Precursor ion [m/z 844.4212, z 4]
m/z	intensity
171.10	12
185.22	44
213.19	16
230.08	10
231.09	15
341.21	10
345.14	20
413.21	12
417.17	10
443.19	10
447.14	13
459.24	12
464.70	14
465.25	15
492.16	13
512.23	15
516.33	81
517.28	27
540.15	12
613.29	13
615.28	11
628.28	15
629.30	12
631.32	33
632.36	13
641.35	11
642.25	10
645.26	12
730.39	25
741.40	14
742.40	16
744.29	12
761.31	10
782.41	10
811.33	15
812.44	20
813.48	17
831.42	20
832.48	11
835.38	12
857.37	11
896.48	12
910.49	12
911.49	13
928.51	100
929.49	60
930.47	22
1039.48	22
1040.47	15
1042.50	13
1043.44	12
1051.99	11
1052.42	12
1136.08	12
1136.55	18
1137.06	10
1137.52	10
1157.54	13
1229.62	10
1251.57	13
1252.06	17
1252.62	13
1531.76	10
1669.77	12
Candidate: VIDDNFGLTEGLMTTVHAMTATQPTVDGPSKK - good, 90%
Modified residues: none
Monoisotopic mass: 3373.6534 Da
Explained intensity: 55%
Backbone bonds with an ion: 14 of 31
Observed mass: 3373.656 Da
Stretches of unproven order: V1-I2, N5-G7, T9-E10, G11-V16, A18-A21, T22-Q23, P29-K32
Labelled peaks: 459.24: y4 | 516.33: y5 | 631.32: y6 | 730.39: y7 | 831.42: y8 | 928.51: y9 | 464.70: y9^2 | 1157.54: y11 | 1531.76: y15 | 835.38: y16^2 | 1136.55: y22^2 | 1251.57: y24^2 | 213.19: b2 | 443.19: b4 | 761.31: b7 | 613.29: y6-H2O | 910.49: y9-H2O | 911.49: y9-NH3 | 540.15: b5-NH3 | 744.29: b7-NH3 | 857.37: b8-NH3 | 185.22: a2 | 517.28: y5 isotope | 632.36: y6 isotope | 832.48: y8 isotope | 929.49: y9 isotope

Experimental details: Sample source (organism): Trichodesmium erythraeum IMS101. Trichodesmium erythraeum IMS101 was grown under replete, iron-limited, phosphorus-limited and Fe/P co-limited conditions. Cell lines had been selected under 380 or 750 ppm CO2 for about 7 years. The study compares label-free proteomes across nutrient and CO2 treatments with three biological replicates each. Sample conditions: strain: IMS101. The digestion used trypsin. The data come from Orbitrap Fusion. MS2 resolution: low (0.5 m/z tolerance).